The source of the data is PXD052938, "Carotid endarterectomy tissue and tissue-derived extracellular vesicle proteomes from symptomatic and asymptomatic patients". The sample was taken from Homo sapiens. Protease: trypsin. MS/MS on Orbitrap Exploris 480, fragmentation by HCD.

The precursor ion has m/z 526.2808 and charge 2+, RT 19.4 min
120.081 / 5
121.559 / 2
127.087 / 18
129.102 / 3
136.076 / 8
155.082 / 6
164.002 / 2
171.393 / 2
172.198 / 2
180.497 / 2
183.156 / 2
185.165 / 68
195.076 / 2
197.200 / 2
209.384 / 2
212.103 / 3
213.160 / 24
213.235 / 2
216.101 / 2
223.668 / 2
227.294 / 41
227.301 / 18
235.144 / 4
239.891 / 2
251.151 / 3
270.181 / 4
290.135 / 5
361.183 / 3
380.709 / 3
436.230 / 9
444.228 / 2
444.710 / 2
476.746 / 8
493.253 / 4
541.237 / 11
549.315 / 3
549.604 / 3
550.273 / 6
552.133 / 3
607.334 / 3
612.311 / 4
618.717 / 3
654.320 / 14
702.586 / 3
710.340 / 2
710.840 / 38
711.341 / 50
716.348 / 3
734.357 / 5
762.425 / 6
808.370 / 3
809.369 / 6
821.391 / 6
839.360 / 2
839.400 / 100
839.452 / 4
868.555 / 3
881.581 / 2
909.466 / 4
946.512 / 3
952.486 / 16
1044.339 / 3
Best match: VLGQLHGGPSS
Probability correct: 99%
Monoisotopic mass: 1050.5458 Da
Error: +1.2 ppm
Intensity explained: 53%
Cleavages seen: 7 of 10
Precursor neutral mass: 1050.547 Da
Order taken from the database: H6-G8, P9-S10
Fragment annotation: 127.087 = GP-CO internal, 155.082 = GP internal, 185.165 = a2, 212.103 = GGP internal, 213.160 = b2, 251.151 = LH internal, 270.181 = b3, 290.135 = y3, 436.230 = GQLH internal, 476.746 = y10^2+, 541.237 = y6, 654.320 = y7, 762.425 = b8, 821.391 = y9-H2O, 839.400 = y9, 946.512 = b10, 952.486 = y10